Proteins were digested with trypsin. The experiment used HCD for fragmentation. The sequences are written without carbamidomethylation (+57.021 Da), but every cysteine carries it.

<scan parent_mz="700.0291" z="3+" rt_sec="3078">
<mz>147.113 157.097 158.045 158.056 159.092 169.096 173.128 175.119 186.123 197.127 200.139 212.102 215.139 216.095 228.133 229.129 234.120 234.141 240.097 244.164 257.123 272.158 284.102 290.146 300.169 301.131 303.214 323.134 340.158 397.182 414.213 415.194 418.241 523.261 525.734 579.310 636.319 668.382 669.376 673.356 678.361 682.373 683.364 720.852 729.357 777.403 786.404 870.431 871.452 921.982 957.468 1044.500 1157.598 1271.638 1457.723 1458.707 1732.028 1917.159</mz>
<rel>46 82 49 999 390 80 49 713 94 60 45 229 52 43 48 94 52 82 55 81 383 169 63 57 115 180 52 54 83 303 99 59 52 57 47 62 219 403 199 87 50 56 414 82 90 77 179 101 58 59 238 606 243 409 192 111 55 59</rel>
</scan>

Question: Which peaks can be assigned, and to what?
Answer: 158.056 [b1+], 159.092 [Imm-W], 175.119 [y1+], 200.139 [int(NL-CO)], 228.133 [int(NL)], 229.129 [a2+], 240.097 [b2-NH3+], 257.123 [b2+], 272.158 [int(TGI)], 290.146 [y2+], 300.169 [int(LW)], 301.131 [int(WN)], 340.158 [b3-H2O+], 397.182 [b4-H2O+], 414.213 [int(LWN)], 415.194 [b4+], 418.241 [y3+], 579.310 [y10++], 636.319 [y11++], 668.382 [y5+], 720.852 [y12-NH3++], 729.357 [y12++], 777.403 [y13-NH3++], 870.431 [y7+], 957.468 [y8+], 1044.500 [y9+], 1157.598 [y10+], 1271.638 [y11+], 1457.723 [y12+]

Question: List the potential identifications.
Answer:
  (carb)-NVTGILWNLSSSDHLKDR (99%)